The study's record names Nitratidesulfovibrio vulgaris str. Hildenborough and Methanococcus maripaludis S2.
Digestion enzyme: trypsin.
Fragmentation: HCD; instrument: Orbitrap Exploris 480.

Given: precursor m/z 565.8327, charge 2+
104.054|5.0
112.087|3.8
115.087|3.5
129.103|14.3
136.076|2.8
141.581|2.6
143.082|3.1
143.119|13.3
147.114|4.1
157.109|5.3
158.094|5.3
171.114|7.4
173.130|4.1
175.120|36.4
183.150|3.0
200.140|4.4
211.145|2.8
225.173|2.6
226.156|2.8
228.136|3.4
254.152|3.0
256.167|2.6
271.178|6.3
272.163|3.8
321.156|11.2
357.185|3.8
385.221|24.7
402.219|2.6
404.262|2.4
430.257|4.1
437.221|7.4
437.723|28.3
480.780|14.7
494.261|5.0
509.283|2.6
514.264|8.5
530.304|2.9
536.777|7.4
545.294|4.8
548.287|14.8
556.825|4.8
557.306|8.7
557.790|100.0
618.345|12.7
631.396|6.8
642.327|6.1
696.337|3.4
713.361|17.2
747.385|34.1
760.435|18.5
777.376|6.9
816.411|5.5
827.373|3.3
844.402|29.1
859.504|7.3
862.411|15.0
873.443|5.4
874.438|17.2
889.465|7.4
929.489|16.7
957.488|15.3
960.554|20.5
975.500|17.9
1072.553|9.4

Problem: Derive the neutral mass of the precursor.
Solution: It is 1129.651 Da, since (m/z − 1.00728) × 2 gives that value.

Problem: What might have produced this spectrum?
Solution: AVTVENLTKR - 99%

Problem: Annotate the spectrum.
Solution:
mz,ion
112.087,R-NH3 immonium
143.119,a2
157.109,y1-H2O
158.094,y1-NH3
171.114,b2
175.120,y1
254.152,b3-H2O
272.163,b3
404.262,y3
430.257,y7²⁺
480.780,y8²⁺
556.825,precursor-H2O²⁺
631.396,y5
760.435,y6
859.504,y7
960.554,y8
Apparently also in the isolation window: RIDEGAAMIR (2+), giving b3 385.221, b4 514.264, y6 618.345, b6 642.327, b7 713.361, y7 747.385, b8 844.402, y8 862.411, b9 957.488, y9 975.500